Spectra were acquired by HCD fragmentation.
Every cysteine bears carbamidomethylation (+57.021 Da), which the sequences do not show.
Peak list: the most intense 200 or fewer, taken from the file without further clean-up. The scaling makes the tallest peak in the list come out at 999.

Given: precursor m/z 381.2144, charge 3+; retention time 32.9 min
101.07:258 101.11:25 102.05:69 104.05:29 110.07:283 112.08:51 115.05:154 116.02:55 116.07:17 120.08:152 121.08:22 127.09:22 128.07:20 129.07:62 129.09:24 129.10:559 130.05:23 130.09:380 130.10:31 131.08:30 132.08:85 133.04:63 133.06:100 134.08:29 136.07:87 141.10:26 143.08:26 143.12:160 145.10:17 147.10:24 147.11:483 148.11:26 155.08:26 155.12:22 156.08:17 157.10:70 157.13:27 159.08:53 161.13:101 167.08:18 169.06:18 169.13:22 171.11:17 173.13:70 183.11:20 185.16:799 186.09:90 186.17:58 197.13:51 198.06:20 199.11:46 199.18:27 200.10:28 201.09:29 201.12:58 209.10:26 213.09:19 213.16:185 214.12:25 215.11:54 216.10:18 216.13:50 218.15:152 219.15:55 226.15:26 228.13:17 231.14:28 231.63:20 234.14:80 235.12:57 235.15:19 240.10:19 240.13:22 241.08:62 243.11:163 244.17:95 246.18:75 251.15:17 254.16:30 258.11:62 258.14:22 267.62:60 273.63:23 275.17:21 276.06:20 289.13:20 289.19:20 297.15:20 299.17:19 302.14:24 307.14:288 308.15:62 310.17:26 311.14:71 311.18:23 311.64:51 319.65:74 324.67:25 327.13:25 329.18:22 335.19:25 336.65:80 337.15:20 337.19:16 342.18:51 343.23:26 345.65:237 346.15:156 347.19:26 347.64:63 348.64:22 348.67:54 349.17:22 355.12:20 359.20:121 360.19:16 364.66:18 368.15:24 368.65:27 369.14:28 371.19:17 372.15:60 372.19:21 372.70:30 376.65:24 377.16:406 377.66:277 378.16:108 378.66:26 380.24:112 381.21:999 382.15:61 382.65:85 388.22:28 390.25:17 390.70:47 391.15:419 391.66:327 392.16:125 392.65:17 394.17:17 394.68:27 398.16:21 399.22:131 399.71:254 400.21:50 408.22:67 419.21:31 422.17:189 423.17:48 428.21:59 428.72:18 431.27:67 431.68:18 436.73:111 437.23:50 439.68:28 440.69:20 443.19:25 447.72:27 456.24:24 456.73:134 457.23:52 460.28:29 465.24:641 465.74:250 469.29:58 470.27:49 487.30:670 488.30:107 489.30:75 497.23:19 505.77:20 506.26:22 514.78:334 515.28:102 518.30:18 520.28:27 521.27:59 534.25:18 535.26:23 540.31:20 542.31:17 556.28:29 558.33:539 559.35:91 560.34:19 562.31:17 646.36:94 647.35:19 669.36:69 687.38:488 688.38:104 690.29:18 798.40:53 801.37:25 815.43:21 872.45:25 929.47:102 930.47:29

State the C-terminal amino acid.
K, lysine.

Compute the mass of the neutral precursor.
1140.621 Da, i.e. (m/z − 1.00728) × 3.

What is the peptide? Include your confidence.
IVGGQEAPRSK
Posterior probability: 0.99

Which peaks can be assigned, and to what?
381.21 [precursor 3+], 185.16 [a2], 487.30 [y4], 465.24 [y9 2+], 129.10 [y1-H2O], 558.33 [y5], 687.38 [y6], 147.11 [y1], 130.09 [y1-NH3], 514.78 [y10 2+], 101.07 [immonium Q], 399.71 [y7-NH3 2+], 465.74 [y9 2+ 13C], 213.16 [b2], 243.11 [int. GGQ], 115.05 [int. GG], 456.73 [y9-NH3 2+], 399.22 [y7-H2O 2+], 436.73 [y8 2+], 488.30 [y4 13C], 688.38 [y6 13C], 929.47 [y9], 515.28 [y10 2+ 13C], 186.09 [int. GQ], 234.14 [y2], 157.10 [int. VG], 102.05 [immonium E], 408.22 [y7 2+], 258.11 [int. QE], 372.15 [int. GGQE], 428.21 [y8-NH3 2+], 469.29 [y4-H2O], 186.17 [a2 13C], 798.40 [y7-NH3], 457.23 [y9-NH3 2+ 13C], 342.18 [int. VGGQ], 400.21 [y7-NH3 2+ 13C], 216.13 [y2-H2O], 470.27 [y4-NH3], 130.10 [y1-H2O 13C], 254.16 [int. PR], 930.47 [y9 13C], 201.09 [int. EA], 148.11 [y1 13C], 214.12 [int. VGG], 335.19 [y6-H2O 2+], 872.45 [y8], 101.11 [immonium K], 456.24 [y9-H2O 2+], 506.26 [y10-NH3 2+], 815.43 [y7], 505.77 [y10-H2O 2+], 235.15 [y2 13C], 240.10 [int. QE-H2O], 390.25 [y3]

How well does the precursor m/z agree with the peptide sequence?
The calculated value is m/z 381.2157, and the resulting error is -3.3 ppm.